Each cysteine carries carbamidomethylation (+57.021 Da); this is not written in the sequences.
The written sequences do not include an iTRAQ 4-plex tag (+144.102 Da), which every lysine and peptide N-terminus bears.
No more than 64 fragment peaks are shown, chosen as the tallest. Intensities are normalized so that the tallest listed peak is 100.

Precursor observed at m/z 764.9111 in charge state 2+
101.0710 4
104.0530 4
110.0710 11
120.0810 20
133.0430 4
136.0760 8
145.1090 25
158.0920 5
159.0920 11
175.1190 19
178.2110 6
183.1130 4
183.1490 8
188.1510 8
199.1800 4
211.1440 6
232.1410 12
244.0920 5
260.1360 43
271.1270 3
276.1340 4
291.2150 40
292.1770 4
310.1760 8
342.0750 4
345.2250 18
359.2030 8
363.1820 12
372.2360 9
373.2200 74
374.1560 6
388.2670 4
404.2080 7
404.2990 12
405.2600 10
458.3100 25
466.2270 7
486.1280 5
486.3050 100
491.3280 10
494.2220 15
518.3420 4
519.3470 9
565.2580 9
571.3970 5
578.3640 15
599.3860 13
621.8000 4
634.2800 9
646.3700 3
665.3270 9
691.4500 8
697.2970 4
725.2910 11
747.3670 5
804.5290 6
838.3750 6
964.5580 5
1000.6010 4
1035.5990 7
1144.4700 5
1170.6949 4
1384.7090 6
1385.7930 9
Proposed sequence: SMMACLLSSLK (confidence 99%)
Chemical formula: C59[13C]6H117N15[15N]2O18S3
Theoretical neutral mass: 1527.8067 Da
Mass error: +0.6 ppm
Explained intensity: 28%
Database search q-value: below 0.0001
Observed mass: 1527.808 Da
Marked peaks: 291.22 (y1), 404.30 (y2), 491.33 (y3), 578.36 (y4), 691.45 (y5), 804.53 (y6), 964.56 (y7), 1035.60 (y8), 232.14 (b1), 363.18 (b2), 494.22 (b3), 565.26 (b4), 725.29 (b5), 838.38 (b6), 466.23 (a3), 697.30 (a5), 104.05 (imm M), 133.04 (imm C(cam)), 145.11 (intact tag)

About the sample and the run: Species: Mus musculus. Sample details: material: sperm; itraq mix: Cmtm4 knockout and wild type. Protein cleavage by trypsin. Acquisition instrument: Q Exactive.